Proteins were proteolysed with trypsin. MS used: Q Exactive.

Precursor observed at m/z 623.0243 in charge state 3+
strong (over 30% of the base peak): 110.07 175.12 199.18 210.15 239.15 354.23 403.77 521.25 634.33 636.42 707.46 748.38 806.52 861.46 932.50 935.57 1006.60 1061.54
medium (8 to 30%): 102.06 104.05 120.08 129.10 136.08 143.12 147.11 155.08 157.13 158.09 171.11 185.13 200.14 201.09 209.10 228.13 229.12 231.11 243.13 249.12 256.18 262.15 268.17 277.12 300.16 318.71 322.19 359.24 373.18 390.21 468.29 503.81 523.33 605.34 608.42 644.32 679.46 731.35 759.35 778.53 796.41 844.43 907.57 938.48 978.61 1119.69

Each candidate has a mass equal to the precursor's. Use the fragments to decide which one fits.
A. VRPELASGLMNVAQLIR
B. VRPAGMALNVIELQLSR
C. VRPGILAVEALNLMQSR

Answer: C
The counts of b and y ions that match are 3 for A, 3 for B and 22 for C.

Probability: 0.99
Annotated peaks:
102.06 imm E
104.05 imm M
120.08 b(2)-17(2+)
143.12 internal-GI-28
155.08 internal-PG
157.13 internal-LA-28
158.09 y(1)-17
171.11 internal-GI
175.12 y(1)
185.13 internal-LA
200.14 internal-LN-28
201.09 internal-EA
228.13 internal-LN
229.12 internal-VE
239.15 b(2)-17
256.18 b(2)
262.15 y(2)
268.17 internal-PGI
300.16 internal-AVE
318.71 b(6)(2+)
354.23 b(7)(2+)
373.18 y(3)-17
390.21 y(3)
403.77 b(8)(2+)
468.29 b(9)(2+)
503.81 b(10)(2+)
521.25 y(4)
523.33 b(5)
608.42 a(6)
634.33 y(5)
636.42 b(6)
679.46 a(7)
707.46 b(7)
731.35 y(6)-17
748.38 y(6)
778.53 a(8)
806.52 b(8)
844.43 y(7)-17
861.46 y(7)
907.57 a(9)
932.50 y(8)
935.57 b(9)
978.61 a(10)
1006.60 b(10)
1061.54 y(9)
1119.69 b(11)